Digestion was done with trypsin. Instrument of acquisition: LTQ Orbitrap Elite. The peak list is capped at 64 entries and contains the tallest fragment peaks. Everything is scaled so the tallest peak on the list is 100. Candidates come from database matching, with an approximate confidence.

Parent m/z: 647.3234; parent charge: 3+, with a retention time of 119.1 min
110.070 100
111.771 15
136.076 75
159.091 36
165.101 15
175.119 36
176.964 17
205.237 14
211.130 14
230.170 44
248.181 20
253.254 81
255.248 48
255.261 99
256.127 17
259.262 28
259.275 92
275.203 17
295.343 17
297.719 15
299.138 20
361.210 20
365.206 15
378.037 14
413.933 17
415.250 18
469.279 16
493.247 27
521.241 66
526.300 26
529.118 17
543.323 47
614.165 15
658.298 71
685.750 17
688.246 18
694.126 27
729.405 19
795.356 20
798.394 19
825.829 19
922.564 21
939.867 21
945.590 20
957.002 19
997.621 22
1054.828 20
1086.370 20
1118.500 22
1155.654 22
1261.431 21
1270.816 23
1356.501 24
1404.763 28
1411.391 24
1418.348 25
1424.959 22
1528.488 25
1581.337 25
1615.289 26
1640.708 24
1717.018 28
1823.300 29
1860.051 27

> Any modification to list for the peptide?
Yes, the peptide bears a TMT 6/10/11-plex tag on the N-terminus and carbamidomethylation on C2.

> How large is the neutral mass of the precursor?
Neutral mass = 3 × (m/z − 1.00728) = 1938.948 Da.

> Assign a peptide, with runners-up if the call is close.
[+229.1629]-MC[+57.0215]HLYYNWPGTIR
P(correct): 99%

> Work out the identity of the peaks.
y1 at 175.119 | y5 at 543.323 | y6 at 729.405 | y6++ at 365.206 | b1 at 361.210 | b2 at 521.241 | b3 at 658.298 | y5-NH3 at 526.300 | a2 at 493.247 | internal-PGT at 256.127 | imm(H) at 110.070 | imm(Y) at 136.076 | imm(W) at 159.091 | whole tag at 230.170

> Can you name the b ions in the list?
b1, b2 and b3.

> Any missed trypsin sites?
Missed cleavages: none.

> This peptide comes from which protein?
Aubergine (MGAL_10B073040, A0A8B6G8F3), residues 885 to 897; the same sequence is also encoded elsewhere (other genes: 2).